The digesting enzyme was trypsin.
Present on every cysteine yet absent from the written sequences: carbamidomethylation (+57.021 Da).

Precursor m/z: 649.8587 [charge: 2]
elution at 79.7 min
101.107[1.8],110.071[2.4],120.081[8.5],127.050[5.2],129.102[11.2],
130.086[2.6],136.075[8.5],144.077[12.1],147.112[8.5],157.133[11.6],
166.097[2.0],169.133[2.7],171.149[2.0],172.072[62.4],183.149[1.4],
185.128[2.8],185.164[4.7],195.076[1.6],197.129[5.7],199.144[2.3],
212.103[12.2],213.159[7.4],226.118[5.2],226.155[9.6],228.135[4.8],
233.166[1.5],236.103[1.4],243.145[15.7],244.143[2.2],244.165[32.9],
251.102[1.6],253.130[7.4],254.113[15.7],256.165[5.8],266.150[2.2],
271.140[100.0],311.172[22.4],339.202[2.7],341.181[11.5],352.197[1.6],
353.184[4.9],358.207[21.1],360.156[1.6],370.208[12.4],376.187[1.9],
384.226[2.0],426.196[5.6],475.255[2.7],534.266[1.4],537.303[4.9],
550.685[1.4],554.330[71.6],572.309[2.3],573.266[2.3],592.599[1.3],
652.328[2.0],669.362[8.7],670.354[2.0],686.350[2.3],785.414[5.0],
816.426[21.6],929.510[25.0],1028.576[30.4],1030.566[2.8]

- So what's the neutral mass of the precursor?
  1297.703 Da, obtained as 2 × (m/z − 1.00728).

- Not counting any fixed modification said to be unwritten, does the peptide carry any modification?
  The answer is no.

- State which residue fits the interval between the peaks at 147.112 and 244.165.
  The distance between the peaks is 97.053, which fits the residue mass of proline (P), 97.053.

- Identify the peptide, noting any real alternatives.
  NGVVLFDPVNPK
Confidence: 99%

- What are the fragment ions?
  K immonium = 101.107; F immonium = 120.081; y1-H2O = 129.102; y1-NH3 = 130.086; a2 = 144.077; y1 = 147.112; internal-PV-CO = 169.133; internal-VV-CO = 171.149; b2 = 172.072; internal-VL-CO = 185.164; internal-PV = 197.129; internal-VV = 199.144; internal-NP = 212.103; internal-VL = 213.159; y2-H2O = 226.155; a3 = 243.145; y2 = 244.165; b3-H2O = 253.130; b3-NH3 = 254.113; internal-GVV = 256.165; b3 = 271.140; internal-PVN = 311.172; y3-NH3 = 341.181; b4-H2O = 352.197; b4-NH3 = 353.184; y3 = 358.207; internal-FDP = 360.156; b4 = 370.208; internal-LFD = 376.187; internal-DPVN = 426.196; internal-VLFD = 475.255; y5-NH3 = 537.303; y5 = 554.330; y6-NH3 = 652.328; y6 = 669.362; y6 isotope = 670.354; y7 = 816.426; y8 = 929.510; y9 = 1028.576

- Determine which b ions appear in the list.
  b2, b3 and b4.

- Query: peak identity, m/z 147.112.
  The signal at m/z 147.112 is annotated y1: the last residue (K), charge 1+.

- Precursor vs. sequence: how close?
  The calculated m/z equals 649.8588; accordingly, the error equals -0.1 ppm.